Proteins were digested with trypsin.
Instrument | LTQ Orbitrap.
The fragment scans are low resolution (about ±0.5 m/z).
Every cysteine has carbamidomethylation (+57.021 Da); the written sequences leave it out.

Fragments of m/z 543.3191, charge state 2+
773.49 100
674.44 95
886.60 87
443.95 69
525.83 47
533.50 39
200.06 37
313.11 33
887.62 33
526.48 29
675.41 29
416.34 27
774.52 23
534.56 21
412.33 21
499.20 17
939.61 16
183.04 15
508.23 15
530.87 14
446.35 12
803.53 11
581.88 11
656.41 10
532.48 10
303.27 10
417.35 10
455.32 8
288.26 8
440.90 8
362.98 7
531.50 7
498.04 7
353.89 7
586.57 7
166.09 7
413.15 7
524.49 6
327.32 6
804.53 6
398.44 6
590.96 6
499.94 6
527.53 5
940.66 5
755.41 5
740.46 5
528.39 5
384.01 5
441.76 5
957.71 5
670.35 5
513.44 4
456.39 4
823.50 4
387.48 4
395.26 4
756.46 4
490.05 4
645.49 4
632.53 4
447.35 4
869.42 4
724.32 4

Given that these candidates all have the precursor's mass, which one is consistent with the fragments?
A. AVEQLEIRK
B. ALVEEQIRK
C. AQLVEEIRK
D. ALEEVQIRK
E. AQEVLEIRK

Option C: AQLVEEIRK. How many b and y ions does each candidate match? 5 for A, 6 for B, 13 for C, 5 for D and 8 for E.

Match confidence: secure, 99%
Assignments: {"183.04": "b2-NH3", "200.06": "b2", "303.27": "y2", "313.11": "b3", "395.26": "b4-NH3", "412.33": "b4", "413.15": "b4 13C", "416.34": "y3", "417.35": "y3 13C", "443.95": "y7++", "656.41": "y5-H2O", "670.35": "b6", "674.44": "y5", "675.41": "y5 13C", "773.49": "y6", "774.52": "y6 13C", "886.60": "y7", "887.62": "y7 13C", "939.61": "b8", "940.66": "b8 13C"}